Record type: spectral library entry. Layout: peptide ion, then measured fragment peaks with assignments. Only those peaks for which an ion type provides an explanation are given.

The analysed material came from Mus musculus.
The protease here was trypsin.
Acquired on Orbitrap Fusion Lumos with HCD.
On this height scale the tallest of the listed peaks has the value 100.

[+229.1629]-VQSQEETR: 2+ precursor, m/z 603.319
230.170 (100%) "cleaved tag"
276.167 (77%) "y2"
175.119 (55%) "y1"
801.430 (48%) "b5"
930.472 (37%) "b6"
877.400 (35%) "y7"
329.239 (33%) "b1"
457.297 (30%) "b2"
301.244 (26%) "a1"
672.388 (25%) "b4"
405.209 (19%) "y3"
158.092 (17%) "y1-NH3"
902.478 (16%) "a6"
544.329 (16%) "b3"
749.342 (14%) "y6"
112.087 (14%) "Imm-R-NH3"
773.435 (13%) "a5"
259.140 (13%) "y2-NH3"
860.375 (11%) "y7-NH3"
644.393 (10%) "a4"
594.315 (10%) "precursor-H2O++"
216.098 (7%) "int. QS"
1031.522 (7%) "b7"
662.311 (6%) "y5"
594.807 (6%) "precursor-NH3++"
654.376 (5%) "b4-H2O"
344.157 (5%) "int. QSQ"
516.334 (5%) "a3"
859.394 (5%) "y7-H2O"
429.303 (4%) "a2"
258.109 (4%) "int. QE"
157.108 (4%) "y1-H2O"
526.318 (4%) "b3-H2O"
198.087 (4%) "int. QS-H2O"
1003.529 (4%) "a7"
Certainty: 0.99

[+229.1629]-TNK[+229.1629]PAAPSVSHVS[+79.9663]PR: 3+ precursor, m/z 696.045
663.386 (100%) "precursor-H3PO4+++"
230.170 (44%) "cleaved tag"
947.507 (23%) "y9-H3PO4"
272.172 (21%) "y2"
1186.634 (20%) "y12-H3PO4"
706.420 (19%) "b10++"
521.327 (15%) "b6++"
485.808 (14%) "b5++"
401.763 (13%) "b3++"
110.071 (12%) "Imm-H"
175.119 (11%) "y1"
613.369 (8%) "b8++"
445.261 (6%) "b2"
1041.642 (6%) "b6"
772.449 (5%) "y13-H3PO4++"
1018.543 (4%) "y10-H3PO4"
763.421 (4%) "y7-H3PO4"
1089.580 (4%) "y11-H3PO4"
829.470 (4%) "y14-H3PO4++"
664.356 (4%) "y6-H3PO4"
324.166 (4%) "int. VSH"
331.218 (4%) "b1"
508.251 (3%) "int. PSVSH"
774.951 (3%) "b11++"
341.193 (3%) "y3-H3PO4"
Certainty: 0.99

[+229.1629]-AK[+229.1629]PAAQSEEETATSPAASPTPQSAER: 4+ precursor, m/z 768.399
885.443 (100%) "y8"
750.409 (96%) "b10++"
685.888 (81%) "b9++"
621.367 (61%) "b8++"
791.928 (52%) "b11-H2O++"
972.475 (45%) "y9"
800.933 (44%) "b11++"
1211.602 (44%) "y12"
687.342 (41%) "y6"
1043.512 (39%) "y10"
513.329 (35%) "b6++"
877.970 (30%) "b13-H2O++"
169.097 (21%) "int. PA"
836.452 (21%) "b12++"
556.845 (20%) "b7++"
449.300 (17%) "b5++"
240.134 (16%) "int. PAA"
1114.549 (16%) "y11"
658.465 (16%) "b2"
827.447 (16%) "b12-H2O++"
344.174 (14%) "y6++"
141.102 (13%) "int. PA-CO"
921.486 (12%) "b14-H2O++"
256.129 (11%) "int. SPA"
327.166 (11%) "int. TPQ"
230.170 (10%) "cleaved tag"
175.119 (10%) "y1"
886.976 (9%) "b13++"
788.391 (8%) "y7"
670.316 (8%) "y6-NH3"
413.781 (7%) "b4++"
226.118 (7%) "int. PQ"
309.155 (7%) "int. TPQ-H2O"
157.097 (7%) "int. SP-CO"
185.092 (7%) "int. SP"
1298.632 (7%) "y13"
462.231 (7%) "y4"
867.432 (6%) "y8-H2O"
1193.591 (5%) "y12-H2O"
259.092 (5%) "int. EE"
1241.724 (5%) "b8"
1025.651 (5%) "b6"
590.289 (5%) "y5"
241.082 (5%) "int. EE-H2O"
612.362 (5%) "b8-H2O++"
1025.501 (5%) "y10-H2O"
238.118 (5%) "int. SPA-H2O"
Certainty: 0.99

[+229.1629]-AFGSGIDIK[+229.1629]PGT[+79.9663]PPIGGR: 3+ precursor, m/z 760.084
596.352 (100%) "y6"
230.170 (54%) "cleaved tag"
877.461 (47%) "b7"
793.462 (38%) "b12-H3PO4++ isotope"
674.907 (34%) "b9++ isotope"
674.405 (33%) "b9++"
792.961 (29%) "b12-H3PO4++"
301.207 (18%) "b1"
833.463 (16%) "y9-H3PO4"
579.325 (13%) "y6-NH3"
649.351 (12%) "b5"
727.424 (11%) "precursor-H3PO4+++"
273.212 (11%) "a1"
652.406 (10%) "y11-H3PO4++"
990.547 (10%) "b8"
448.276 (8%) "b2"
175.119 (8%) "y1"
762.434 (7%) "b6"
505.297 (6%) "b3"
499.299 (5%) "y5"
592.330 (5%) "b4"
679.389 (4%) "y7-H3PO4"
734.441 (4%) "a6"
420.281 (4%) "a2"
289.162 (4%) "y3"
471.349 (4%) "int. IK[+229.1629]"
595.864 (3%) "y10-H3PO4++"
120.081 (3%) "Imm-F"
482.272 (3%) "y5-NH3"
158.092 (3%) "y1-NH3"
Certainty: 0.99

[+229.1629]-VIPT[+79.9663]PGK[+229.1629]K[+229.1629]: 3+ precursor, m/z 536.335
503.676 (100%) "precursor-H3PO4+++"
444.308 (95%) "y4++"
230.170 (63%) "cleaved tag"
442.323 (53%) "b2"
329.239 (50%) "b1"
622.413 (34%) "b4-H3PO4"
301.244 (18%) "a1"
534.353 (18%) "y6-H3PO4++"
485.826 (15%) "y5-H3PO4++"
376.276 (13%) "y1"
414.329 (9%) "a2"
887.608 (8%) "y4"
790.556 (4%) "y3"
1067.694 (3%) "y6-H3PO4"
Certainty: 0.99

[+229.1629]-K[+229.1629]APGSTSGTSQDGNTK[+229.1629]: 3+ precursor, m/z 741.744
230.170 (100%) "cleaved tag"
648.389 (57%) "y4"
763.417 (38%) "y5"
587.429 (35%) "b1"
376.276 (35%) "y1"
658.466 (26%) "b2"
477.324 (25%) "y2"
572.841 (22%) "b8++"
329.737 (21%) "b2++"
623.365 (20%) "b9++"
978.508 (19%) "y7"
736.406 (15%) "precursor-NH3+++ isotope"
500.814 (13%) "b6++"
630.472 (13%) "a2"
658.377 (12%) "b10-H2O++ isotope"
544.331 (12%) "b7++"
788.927 (12%) "b12++ isotope"
1566.772 (12%) "y14 isotope"
450.290 (11%) "b5++"
874.452 (11%) "y6-NH3"
591.367 (11%) "y3"
667.383 (10%) "b10++ isotope"
1136.577 (10%) "y9"
657.878 (9%) "b10-H2O++"
294.218 (9%) "b1++"
559.435 (8%) "a1"
406.775 (8%) "b4++"
891.475 (8%) "y6"
563.835 (8%) "b8-H2O++"
1565.761 (8%) "y14"
736.076 (7%) "precursor-NH3+++"
788.423 (7%) "b12++"
1000.623 (7%) "b6"
666.881 (6%) "b10++"
216.098 (6%) "int. SQ"
614.360 (6%) "b9-H2O++"
1079.555 (6%) "y8"
Certainty: 0.99